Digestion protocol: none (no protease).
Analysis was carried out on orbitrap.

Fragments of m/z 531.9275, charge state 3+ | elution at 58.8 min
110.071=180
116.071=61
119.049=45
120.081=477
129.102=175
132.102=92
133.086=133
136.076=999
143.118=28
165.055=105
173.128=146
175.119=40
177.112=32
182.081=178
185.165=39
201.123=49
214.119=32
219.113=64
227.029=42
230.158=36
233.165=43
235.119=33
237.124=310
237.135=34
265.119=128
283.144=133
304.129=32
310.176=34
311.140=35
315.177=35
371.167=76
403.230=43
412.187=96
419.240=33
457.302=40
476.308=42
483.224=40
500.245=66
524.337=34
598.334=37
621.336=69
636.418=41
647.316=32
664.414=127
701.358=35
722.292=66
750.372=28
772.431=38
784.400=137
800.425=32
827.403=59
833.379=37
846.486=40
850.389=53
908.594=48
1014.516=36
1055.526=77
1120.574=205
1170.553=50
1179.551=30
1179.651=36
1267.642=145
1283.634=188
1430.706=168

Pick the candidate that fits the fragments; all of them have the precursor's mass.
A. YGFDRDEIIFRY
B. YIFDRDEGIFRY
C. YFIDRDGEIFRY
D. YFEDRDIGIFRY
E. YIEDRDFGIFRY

Candidate C. The matched b and y ions number 3 for A, 6 for B, 8 for C, 5 for D and 3 for E.

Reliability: 0.99
Assigned peaks: 182.081 (y1) | 598.334 (y4) | 784.400 (y6) | 1055.526 (y8) | 1170.553 (y9) | 1283.634 (y10) | 1430.706 (y11) | 311.140 (b2) | 283.144 (a2) | 500.245 (internal IDRD) | 120.081 (immonium F) | 136.076 (immonium Y)